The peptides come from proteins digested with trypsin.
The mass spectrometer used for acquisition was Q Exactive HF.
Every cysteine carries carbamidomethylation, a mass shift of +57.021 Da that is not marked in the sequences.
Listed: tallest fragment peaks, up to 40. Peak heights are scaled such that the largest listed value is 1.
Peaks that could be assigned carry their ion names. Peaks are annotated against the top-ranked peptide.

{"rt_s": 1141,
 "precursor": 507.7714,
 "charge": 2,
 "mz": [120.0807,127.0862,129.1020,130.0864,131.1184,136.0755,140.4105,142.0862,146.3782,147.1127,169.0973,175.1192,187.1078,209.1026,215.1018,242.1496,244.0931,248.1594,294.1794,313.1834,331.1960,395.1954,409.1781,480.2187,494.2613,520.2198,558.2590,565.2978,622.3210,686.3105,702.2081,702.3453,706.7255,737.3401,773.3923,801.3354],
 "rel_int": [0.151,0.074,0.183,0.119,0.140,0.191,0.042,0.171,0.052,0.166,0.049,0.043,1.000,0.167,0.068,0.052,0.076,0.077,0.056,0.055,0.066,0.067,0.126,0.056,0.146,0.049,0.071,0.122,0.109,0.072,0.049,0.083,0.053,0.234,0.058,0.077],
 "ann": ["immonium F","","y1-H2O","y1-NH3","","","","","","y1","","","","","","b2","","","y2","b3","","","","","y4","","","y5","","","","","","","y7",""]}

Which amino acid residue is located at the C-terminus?
Lysine, i.e. K.

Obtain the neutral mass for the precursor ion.
Subtract 1.00728 from the m/z and multiply the result by 2: 1013.528 Da.

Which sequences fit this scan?
IQAHAEAFK - 99%

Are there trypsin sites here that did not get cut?
Count: 0.

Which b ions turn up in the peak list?
b2 and b3.

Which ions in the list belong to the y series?
y1, y2, y4, y5 and y7.